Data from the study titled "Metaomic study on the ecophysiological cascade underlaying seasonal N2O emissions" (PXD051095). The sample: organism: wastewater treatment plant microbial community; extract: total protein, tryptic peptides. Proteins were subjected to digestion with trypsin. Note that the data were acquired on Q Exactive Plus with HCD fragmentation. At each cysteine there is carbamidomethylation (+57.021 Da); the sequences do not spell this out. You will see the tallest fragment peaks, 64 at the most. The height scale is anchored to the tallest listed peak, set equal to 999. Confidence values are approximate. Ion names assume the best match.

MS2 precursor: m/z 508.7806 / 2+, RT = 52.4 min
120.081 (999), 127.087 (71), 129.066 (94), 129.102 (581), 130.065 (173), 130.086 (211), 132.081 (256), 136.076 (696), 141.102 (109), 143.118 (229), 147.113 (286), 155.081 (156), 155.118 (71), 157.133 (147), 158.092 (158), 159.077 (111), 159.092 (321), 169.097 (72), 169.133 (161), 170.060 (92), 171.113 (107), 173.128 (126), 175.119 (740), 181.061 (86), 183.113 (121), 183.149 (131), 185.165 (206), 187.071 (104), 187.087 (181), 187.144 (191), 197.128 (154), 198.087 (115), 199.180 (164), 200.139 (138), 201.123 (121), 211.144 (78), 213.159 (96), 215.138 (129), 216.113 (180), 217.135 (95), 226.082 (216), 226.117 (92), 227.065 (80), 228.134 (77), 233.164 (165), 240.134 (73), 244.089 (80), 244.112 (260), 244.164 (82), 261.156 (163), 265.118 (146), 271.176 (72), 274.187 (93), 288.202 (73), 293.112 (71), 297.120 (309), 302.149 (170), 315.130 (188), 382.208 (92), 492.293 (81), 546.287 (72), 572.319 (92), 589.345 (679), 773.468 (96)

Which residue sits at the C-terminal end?
Arginine (R).

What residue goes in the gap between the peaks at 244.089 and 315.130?
It works out to 71.041, which fits alanine (A) (residue mass 71.037).

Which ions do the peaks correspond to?
175.119 is y1 +R, 288.202 is y2 +I, 492.293 is y4 +GF, 589.345 is y5 +P, 773.468 is y7 +AI, 244.089 is b2 +QD, 315.130 is b3 +A, 158.092 is y1-NH3, 271.176 is y2-NH3, 572.319 is y5-NH3, 226.082 is b2-H2O, 227.065 is b2-NH3, 297.120 is b3-H2O, 302.149 is int(PGF), 120.081 is immonium F

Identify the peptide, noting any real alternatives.
QDAIPGFIR [firm, 99%]

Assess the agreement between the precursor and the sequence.
The theoretical value, m/z 508.7798, yields a relative error of +1.5 ppm.

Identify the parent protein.
Cytochrome c oxidase subunit 2 (SAMN05421863_102043, A0A1I4PIB4, Nitrosomonas communis), residues 213 to 221 (other genes whose proteins hold it: 7).